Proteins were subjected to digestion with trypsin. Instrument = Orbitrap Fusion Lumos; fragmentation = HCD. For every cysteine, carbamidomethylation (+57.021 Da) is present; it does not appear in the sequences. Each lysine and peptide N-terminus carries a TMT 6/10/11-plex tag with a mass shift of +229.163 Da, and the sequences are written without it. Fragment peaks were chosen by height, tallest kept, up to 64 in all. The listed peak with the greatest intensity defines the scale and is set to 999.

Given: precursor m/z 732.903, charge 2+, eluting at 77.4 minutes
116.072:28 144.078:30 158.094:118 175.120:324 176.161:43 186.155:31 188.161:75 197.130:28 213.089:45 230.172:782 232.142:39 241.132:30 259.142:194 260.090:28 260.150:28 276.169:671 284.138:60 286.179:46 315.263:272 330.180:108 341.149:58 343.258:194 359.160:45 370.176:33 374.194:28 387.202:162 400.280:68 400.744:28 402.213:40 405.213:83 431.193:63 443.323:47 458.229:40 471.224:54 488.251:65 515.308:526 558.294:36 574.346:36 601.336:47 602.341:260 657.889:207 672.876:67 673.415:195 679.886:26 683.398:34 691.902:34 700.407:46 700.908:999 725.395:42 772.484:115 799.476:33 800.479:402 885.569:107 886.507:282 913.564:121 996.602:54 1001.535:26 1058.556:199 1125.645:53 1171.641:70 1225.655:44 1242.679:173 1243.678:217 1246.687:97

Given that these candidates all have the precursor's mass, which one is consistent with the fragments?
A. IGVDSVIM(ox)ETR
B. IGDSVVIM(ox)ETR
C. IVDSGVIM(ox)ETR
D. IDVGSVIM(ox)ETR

Choose B, IGDSVVIM(ox)ETR. b and y ions matched in the spectrum: 7 for A, 9 for B, 6 for C and 6 for D.

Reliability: 99%
Fragment annotation: 175.120 y1; 276.169 y2; 405.213 y3; 343.258 b1; 400.280 b2; 515.308 b3; 602.341 b4; 800.479 b6; 913.564 b7; 158.094 y1-NH3; 259.142 y2-NH3; 387.202 y3-H2O; 488.251 y4-CH4SO; 601.336 y5-CH4SO; 700.407 y6-CH4SO; 374.194 y6-NH3++; 799.476 y7-CH4SO; 886.507 y8-CH4SO; 1001.535 y9-CH4SO; 1058.556 y10-CH4SO; 683.398 b5-H2O; 996.602 b8-CH4SO; 1125.645 b9-CH4SO; 1171.641 b9-H2O; 315.263 a1; 574.346 a4; 772.484 a6; 885.569 a7; 700.908 precursor-CH4SO++; 260.090 int GDS; 286.179 int SVV; 359.160 int GDSV; 230.172 whole tag